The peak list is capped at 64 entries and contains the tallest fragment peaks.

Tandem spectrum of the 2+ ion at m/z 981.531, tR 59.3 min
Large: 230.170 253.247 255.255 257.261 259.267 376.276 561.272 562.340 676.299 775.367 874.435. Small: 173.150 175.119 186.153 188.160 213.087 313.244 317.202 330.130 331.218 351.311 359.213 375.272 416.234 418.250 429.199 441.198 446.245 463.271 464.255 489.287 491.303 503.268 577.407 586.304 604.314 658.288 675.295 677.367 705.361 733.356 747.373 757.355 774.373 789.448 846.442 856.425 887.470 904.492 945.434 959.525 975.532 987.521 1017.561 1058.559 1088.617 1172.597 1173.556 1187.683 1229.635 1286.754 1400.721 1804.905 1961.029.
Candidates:
1. [TMT6plex]-SEDDVVIANLDADK[TMT6plex] (confident)
Mods: a TMT 6/10/11-plex tag on the N-terminus and a TMT 6/10/11-plex tag on K14
Molecular formula: C78[13C]8H142N18[15N]2O31
Monoisotopic mass: 1961.0359 Da
Protein: protein disulfide-isomerase (KIW84_064444, A0A9D4WBQ9)
Location: 194-207
Residues whose order the peaks leave open: none
Marked peaks: 376.276 y1, 491.303 y2, 562.340 y3, 677.367 y4, 904.492 y6, 975.532 y7, 1088.617 y8, 1187.683 y9, 1286.754 y10, 317.202 b1, 446.245 b2, 561.272 b3, 676.299 b4, 775.367 b5, 874.435 b6, 987.521 b7, 1058.559 b8, 1172.597 b9, 1400.721 b11, 887.470 y6-NH3, 658.288 b4-H2O, 757.355 b5-H2O, 856.425 b6-H2O, 418.250 a2, 747.373 a5, 846.442 a6, 959.525 a7, 330.130 int DDV, 429.199 int DDVV, 230.170 cleaved tag

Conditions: Taxon: Lathyrus oleraceus subsp. oleraceus. Sample details: material: seed protein isolate. Digestion enzyme: trypsin. Source instrument: Q Exactive.